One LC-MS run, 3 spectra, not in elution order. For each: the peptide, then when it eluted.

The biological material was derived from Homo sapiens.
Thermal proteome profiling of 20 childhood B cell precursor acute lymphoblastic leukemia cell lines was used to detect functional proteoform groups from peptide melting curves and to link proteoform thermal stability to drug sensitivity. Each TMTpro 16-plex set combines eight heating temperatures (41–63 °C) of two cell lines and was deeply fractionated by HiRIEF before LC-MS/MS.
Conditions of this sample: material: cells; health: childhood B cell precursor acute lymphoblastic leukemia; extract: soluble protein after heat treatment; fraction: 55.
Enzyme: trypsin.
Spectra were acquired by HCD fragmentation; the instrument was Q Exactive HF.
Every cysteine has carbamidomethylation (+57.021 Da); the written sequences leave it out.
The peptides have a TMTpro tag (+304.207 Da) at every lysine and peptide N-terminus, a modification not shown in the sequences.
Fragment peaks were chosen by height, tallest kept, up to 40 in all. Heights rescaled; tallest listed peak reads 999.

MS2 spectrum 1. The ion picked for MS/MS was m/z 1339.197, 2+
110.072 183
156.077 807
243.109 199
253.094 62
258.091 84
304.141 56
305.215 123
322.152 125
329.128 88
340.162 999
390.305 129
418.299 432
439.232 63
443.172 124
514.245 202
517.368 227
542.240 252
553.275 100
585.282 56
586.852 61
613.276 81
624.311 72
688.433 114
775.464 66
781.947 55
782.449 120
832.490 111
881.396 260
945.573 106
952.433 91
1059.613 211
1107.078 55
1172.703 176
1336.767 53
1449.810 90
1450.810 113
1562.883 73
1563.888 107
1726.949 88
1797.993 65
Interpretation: IVGNSGLNIYNLYAPCAGGVPSH
Posterior probability: 99%
Annotation: 156.077: y1; 243.109: y2; 340.162: y3; 439.232: y4; 553.275: y6; 624.311: y7; 881.396: y9; 952.433: y10; 418.299: b1; 517.368: b2; 688.433: b4; 775.464: b5; 832.490: b6; 945.573: b7; 1059.613: b8; 1172.703: b9; 1449.810: b11; 1562.883: b12; 322.152: y3-H2O; 390.305: a1; 258.091: int PC; 329.128: int APC; 443.172: int PCAGG; 542.240: int PCAGGV; 110.072: imm H; 305.215: intact tag; 1450.810: b11 isotope; 1563.888: b12 isotope
Retention time: 67.0 min

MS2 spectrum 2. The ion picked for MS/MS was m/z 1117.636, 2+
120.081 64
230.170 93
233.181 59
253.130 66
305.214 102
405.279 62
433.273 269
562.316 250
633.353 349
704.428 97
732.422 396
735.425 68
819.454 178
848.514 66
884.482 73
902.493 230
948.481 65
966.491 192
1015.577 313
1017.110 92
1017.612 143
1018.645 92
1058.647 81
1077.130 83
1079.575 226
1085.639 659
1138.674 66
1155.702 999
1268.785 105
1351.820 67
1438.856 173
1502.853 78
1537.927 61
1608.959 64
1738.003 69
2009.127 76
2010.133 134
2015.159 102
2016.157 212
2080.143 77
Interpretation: QEAVSM[Oxidation]IPPLLLNVRPH
Posterior probability: 99%
Annotation: 253.130: y2; 735.425: y6; 848.514: y7; 1058.647: y9; 1155.702: y10; 1268.785: y11; 1502.853: y13; 433.273: b1; 562.316: b2; 633.353: b3; 732.422: b4; 819.454: b5; 966.491: b6; 1079.575: b7; 1138.674: y10-NH3; 1351.820: y12-CH4SO; 1438.856: y13-CH4SO; 1537.927: y14-CH4SO; 1608.959: y15-CH4SO; 1738.003: y16-CH4SO; 902.493: b6-CH4SO; 948.481: b6-H2O; 1015.577: b7-CH4SO; 405.279: a1; 704.428: a4; 1085.639: precursor-CH4SO++; 305.214: intact tag
Retention time: 61.3 min

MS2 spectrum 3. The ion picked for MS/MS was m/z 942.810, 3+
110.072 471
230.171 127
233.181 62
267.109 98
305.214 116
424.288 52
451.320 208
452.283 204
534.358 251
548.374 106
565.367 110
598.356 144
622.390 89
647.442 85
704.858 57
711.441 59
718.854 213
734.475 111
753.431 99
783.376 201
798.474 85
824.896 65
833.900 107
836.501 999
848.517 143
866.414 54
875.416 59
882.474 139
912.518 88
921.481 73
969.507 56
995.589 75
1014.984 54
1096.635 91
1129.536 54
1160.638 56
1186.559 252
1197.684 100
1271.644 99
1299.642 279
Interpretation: FLGMESCGIHETTFNSIM[Oxidation]K
Posterior probability: 99%
Annotation: 451.320: y1; 598.356: y2; 711.441: y3; 798.474: y4; 912.518: y5; 1160.638: y7; 452.283: b1; 565.367: b2; 622.390: b3; 753.431: b4; 882.474: b5; 969.507: b6; 1129.536: b7; 1186.559: b8; 1299.642: b9; 718.854: b10++; 783.376: b11++; 833.900: b12++; 1014.984: b15++; 534.358: y2-CH4SO; 647.442: y3-CH4SO; 734.475: y4-CH4SO; 848.517: y5-CH4SO; 995.589: y6-CH4SO; 1096.635: y7-CH4SO; 1197.684: y8-CH4SO; 824.896: b12-H2O++; 875.416: b13-H2O++; 424.288: a1; 1271.644: a9; 921.481: precursor-CH4SO+++; 267.109: int HE; 110.072: imm H; 305.214: intact tag
Retention time: 56.4 min